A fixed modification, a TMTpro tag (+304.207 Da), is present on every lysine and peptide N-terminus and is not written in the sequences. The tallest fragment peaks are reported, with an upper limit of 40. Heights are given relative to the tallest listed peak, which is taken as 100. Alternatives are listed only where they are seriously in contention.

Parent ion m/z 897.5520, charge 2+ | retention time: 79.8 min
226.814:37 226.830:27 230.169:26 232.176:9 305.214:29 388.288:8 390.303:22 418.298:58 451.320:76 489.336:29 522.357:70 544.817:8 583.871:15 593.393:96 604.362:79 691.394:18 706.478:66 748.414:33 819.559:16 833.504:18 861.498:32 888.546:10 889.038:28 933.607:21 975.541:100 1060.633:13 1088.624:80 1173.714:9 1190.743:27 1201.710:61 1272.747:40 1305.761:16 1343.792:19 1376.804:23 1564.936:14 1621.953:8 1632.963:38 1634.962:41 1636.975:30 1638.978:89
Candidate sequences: {"LADSGLNIIAAK": "99%"}
Modifications: only the fixed ones | Molecular formula: C68[13C]14H142N16[15N]4O23 | Error: -0.7 ppm | Matched intensity: 76% | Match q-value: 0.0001 | Neutral mass: 1793.089 Da
Marked peaks:
* 305.214 = intact tag
* 390.303 = a1
* 418.298 = b1
* 451.320 = y1
* 489.336 = b2
* 522.357 = y2
* 593.393 = y3
* 604.362 = b3
* 691.394 = b4
* 706.478 = y4
* 748.414 = b5
* 819.559 = y5
* 833.504 = a6
* 861.498 = b6
* 888.546 = precursor-H2O(2+)
* 889.038 = precursor-NH3(2+)
* 933.607 = y6
* 975.541 = b7
* 1060.633 = a8
* 1088.624 = b8
* 1173.714 = y9-NH3
* 1190.743 = y9
* 1201.710 = b9
* 1272.747 = b10
* 1305.761 = y10
* 1343.792 = b11
* 1376.804 = y11

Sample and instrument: Protease: trypsin. For these measurements the instrument was Orbitrap Fusion Lumos.